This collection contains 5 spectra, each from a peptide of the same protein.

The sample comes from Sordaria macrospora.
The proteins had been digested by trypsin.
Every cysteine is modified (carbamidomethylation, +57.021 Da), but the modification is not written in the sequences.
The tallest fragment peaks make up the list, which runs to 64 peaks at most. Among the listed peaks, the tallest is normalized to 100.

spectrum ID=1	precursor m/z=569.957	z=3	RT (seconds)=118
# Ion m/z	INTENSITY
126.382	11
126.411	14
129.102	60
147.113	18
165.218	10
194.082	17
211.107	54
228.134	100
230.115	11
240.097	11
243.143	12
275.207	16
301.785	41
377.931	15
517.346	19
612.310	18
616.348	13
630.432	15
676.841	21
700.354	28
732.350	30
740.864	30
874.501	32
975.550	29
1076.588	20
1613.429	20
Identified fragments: 147.113 -> y1; 275.207 -> y2; 517.346 -> y4; 630.432 -> y5; 874.501 -> y7; 975.550 -> y8; 1076.588 -> y9; 612.310 -> y10++; 676.841 -> y11++; 740.864 -> y12++; 228.134 -> b2; 129.102 -> y1-H2O; 732.350 -> y12-NH3++; 211.107 -> b2-NH3; 243.143 -> int(NK)
Leading candidate: VQQEM[+15.9949]TTDELNKKK (very strong)

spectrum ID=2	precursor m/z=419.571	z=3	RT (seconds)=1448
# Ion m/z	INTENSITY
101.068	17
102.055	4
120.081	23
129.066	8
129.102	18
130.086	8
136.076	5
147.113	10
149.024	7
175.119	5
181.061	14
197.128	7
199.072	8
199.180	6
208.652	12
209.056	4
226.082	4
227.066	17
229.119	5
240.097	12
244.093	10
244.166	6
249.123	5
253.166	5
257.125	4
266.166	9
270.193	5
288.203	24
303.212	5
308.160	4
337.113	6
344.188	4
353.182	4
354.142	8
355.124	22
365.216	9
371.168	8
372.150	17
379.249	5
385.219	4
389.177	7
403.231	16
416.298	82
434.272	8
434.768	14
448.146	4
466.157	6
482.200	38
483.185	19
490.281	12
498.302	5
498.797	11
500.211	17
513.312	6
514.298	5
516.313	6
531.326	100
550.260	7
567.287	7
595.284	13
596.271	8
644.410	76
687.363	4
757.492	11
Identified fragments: 147.113 -> y1; 303.212 -> y2; 416.298 -> y3; 208.652 -> y3++; 531.326 -> y4; 266.166 -> y4++; 644.410 -> y5; 757.492 -> y6; 379.249 -> y6++; 244.093 -> b2; 372.150 -> b3; 500.211 -> b4; 129.102 -> y1-H2O; 130.086 -> y1-NH3; 513.312 -> y4-H2O; 514.298 -> y4-NH3; 434.272 -> y7-H2O++; 434.768 -> y7-NH3++; 498.302 -> y8-H2O++; 498.797 -> y8-NH3++; 226.082 -> b2-H2O; 227.066 -> b2-NH3; 354.142 -> b3-H2O; 355.124 -> b3-NH3; 482.200 -> b4-H2O; 483.185 -> b4-NH3; 595.284 -> b5-H2O; 596.271 -> b5-NH3; 229.119 -> int(ID); 257.125 -> int(QQ); 270.193 -> int(LR); 385.219 -> int(DLR)
Leading candidate: QDQQIIDLRK (very strong)

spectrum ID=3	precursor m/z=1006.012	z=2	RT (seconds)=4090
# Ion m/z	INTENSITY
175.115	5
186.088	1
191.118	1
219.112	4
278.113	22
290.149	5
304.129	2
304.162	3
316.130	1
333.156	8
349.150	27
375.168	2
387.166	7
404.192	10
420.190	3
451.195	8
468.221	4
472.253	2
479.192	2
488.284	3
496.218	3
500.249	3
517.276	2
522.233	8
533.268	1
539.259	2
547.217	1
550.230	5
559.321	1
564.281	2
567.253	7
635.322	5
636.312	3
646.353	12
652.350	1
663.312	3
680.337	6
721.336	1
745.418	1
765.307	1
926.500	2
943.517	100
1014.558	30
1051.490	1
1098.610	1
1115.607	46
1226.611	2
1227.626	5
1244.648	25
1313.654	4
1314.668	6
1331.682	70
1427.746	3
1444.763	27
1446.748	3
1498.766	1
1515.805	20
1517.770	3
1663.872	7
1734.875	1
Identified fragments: 304.162 -> y2; 488.284 -> y4; 559.321 -> y5; 646.353 -> y6; 745.418 -> y7; 943.517 -> y9; 1014.558 -> y10; 1115.607 -> y11; 1244.648 -> y12; 1331.682 -> y13; 1444.763 -> y14; 1515.805 -> y15; 278.113 -> b2; 349.150 -> b3; 496.218 -> b4; 567.253 -> b5; 680.337 -> b6; 926.500 -> y9-NH3; 1227.626 -> y12-NH3; 1313.654 -> y13-H2O; 1314.668 -> y13-NH3; 1427.746 -> y14-NH3; 1498.766 -> y15-NH3; 479.192 -> b4-NH3; 550.230 -> b5-NH3; 663.312 -> b6-NH3; 468.221 -> a4; 539.259 -> a5; 186.088 -> int(NA); 191.118 -> int(AF-CO); 219.112 -> int(AF); 290.149 -> int(AFA); 333.156 -> int(NAF); 404.192 -> int(NAFA)
Leading candidate: YNAFALSETAPTVSAAIER (very strong)

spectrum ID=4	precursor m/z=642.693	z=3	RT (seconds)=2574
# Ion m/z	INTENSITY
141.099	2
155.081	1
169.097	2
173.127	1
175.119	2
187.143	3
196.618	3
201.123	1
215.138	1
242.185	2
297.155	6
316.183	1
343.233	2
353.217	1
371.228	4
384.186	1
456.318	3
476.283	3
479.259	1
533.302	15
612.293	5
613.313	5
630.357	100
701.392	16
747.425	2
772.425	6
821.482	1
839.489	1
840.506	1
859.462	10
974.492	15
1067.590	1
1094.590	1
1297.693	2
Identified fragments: 175.119 -> y1; 476.283 -> y4; 533.302 -> y5; 630.357 -> y6; 701.392 -> y7; 772.425 -> y8; 859.462 -> y9; 974.492 -> y10; 242.185 -> b2; 343.233 -> b3; 456.318 -> b4; 839.489 -> b8; 821.482 -> b8-H2O; 155.081 -> int(PG); 169.097 -> int(PA); 173.127 -> int(SL-CO); 187.143 -> int(TL-CO); 201.123 -> int(SL); 215.138 -> int(TL); 297.155 -> int(PAQ); 384.186 -> int(PAQS); 612.293 -> int(PAQSLD)
Leading candidate: LKTLPAQSLDSAAPGSLTR (very strong)

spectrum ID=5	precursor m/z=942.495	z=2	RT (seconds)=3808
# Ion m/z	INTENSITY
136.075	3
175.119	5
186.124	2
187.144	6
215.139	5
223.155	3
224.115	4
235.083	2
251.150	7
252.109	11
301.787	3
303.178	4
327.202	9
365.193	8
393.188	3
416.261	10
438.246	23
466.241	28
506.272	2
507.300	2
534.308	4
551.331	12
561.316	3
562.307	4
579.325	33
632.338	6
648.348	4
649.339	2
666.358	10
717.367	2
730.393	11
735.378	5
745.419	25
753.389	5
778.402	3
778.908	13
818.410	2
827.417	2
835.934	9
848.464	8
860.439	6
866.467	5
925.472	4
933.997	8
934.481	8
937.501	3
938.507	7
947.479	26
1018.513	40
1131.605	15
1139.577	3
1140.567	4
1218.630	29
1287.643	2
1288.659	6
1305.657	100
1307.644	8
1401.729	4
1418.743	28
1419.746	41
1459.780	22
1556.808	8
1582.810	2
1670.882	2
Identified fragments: 175.119 -> y1; 303.178 -> y3; 416.261 -> y4; 632.338 -> y6; 745.419 -> y7; 860.439 -> y8; 947.479 -> y9; 1018.513 -> y10; 1131.605 -> y11; 1218.630 -> y12; 1305.657 -> y13; 1418.743 -> y14; 778.402 -> y15++; 215.139 -> b2; 466.241 -> b4; 579.325 -> b5; 666.358 -> b6; 753.389 -> b7; 866.467 -> b8; 937.501 -> b9; 1139.577 -> b11; 1287.643 -> y13-H2O; 1288.659 -> y13-NH3; 1401.729 -> y14-NH3; 561.316 -> b5-H2O; 562.307 -> b5-NH3; 648.348 -> b6-H2O; 649.339 -> b6-NH3; 735.378 -> b7-H2O; 848.464 -> b8-H2O; 187.144 -> a2; 438.246 -> a4; 551.331 -> a5; 933.997 -> prec-NH3++; 223.155 -> int(HL-CO); 224.115 -> int(NH-CO); 251.150 -> int(HL); 252.109 -> int(NH); 365.193 -> int(LNH); 1419.746 -> y14 iso1
Leading candidate: TLNHLSSLASDLSELGAR (very strong)

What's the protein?
PX domain-containing protein (SMACR_00076, A0A8S8ZIT5).

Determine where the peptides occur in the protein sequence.
QDQQIIDLRK (184-193), LKTLPAQSLDSAAPGSLTR (268-286), TLNHLSSLASDLSELGAR (328-345), YNAFALSETAPTVSAAIER (346-364), VQQEMTTDELNKKK (413-426).

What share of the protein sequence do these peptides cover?
They cover 80 of 620 residues (13%).